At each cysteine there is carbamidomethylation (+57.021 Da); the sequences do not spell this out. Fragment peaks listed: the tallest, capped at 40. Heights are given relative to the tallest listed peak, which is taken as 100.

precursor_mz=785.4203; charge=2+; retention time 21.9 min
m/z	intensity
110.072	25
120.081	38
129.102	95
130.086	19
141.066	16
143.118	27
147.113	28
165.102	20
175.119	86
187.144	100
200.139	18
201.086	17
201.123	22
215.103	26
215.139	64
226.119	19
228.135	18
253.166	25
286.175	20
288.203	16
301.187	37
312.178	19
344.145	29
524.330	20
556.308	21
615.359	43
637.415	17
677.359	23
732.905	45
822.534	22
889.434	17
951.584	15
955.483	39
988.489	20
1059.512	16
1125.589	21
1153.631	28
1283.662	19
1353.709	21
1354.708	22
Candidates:
1) LRQLAEEDLAQQR (prob. 0.90)
Modifications: none
Formula: C65H112N22O23
Calculated mass: 1568.8271 Da
Matched intensity: 17%
Species: Homo sapiens
Stretches of unproven order: L1-L4, A5-D8, L9-Q12
Labelled peaks: [(175.119, "y1"), (253.166, "b2-NH3"), (615.359, "y5"), (955.483, "b8"), (1059.512, "y9")]

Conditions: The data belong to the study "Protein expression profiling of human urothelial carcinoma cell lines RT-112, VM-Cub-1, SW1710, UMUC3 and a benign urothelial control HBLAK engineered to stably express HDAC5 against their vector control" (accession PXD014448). Material from Homo sapiens was analysed. Digestion of the proteins employed trypsin. Fragmentation by HCD; spectra measured on Q Exactive.